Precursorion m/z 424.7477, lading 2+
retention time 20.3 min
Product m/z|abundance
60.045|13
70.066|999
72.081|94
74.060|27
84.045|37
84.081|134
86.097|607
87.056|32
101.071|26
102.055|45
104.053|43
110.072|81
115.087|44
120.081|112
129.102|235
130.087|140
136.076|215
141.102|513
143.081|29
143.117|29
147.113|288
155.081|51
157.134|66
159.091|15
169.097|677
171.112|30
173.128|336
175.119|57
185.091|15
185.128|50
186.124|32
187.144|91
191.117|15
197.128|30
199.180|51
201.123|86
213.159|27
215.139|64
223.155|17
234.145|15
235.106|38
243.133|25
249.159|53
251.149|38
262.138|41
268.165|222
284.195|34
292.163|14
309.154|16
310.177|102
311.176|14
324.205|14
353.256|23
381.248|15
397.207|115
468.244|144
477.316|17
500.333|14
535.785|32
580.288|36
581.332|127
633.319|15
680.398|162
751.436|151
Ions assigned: 147.11: y1 +K; 310.18: y2 +Y; 397.21: y3 +S; 468.24: y4 +A; 581.33: y5 +I; 680.40: y6 +V; 751.44: y7 +A; 169.10: b2 +PA; 268.17: b3 +V; 381.25: b4 +I; 129.10: y1-H2O; 130.09: y1-NH3; 292.16: y2-H2O; 141.10: a2; 353.26: a4; 143.12: int. AV-CO; 157.13: int. IA-CO; 171.11: int. AV; 185.13: int. IA; 213.16: int. VI; 284.20: int. AVI; 60.05: Imm-S; 70.07: Imm-P; 72.08: Imm-V; 84.08: Imm-K-NH3; 86.10: Imm-L/I; 136.08: Imm-Y
Leading candidate: PAVIASYK
Certainty: 99%
Lower-ranked matches: none close
Chemical formula: C40H65N9O11 | Monoisotopic mass: 847.4804 Da | Precursor error: +0.6 ppm | Share of listed intensity explained: 75% | Cleavages seen: 7 of 7 | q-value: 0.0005

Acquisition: Sample from Psylliodes chrysocephalus. Sample conditions: material: whole body, adult females (pool of 4). Protease: trypsin. Instrument: Q Exactive; fragmentation: HCD.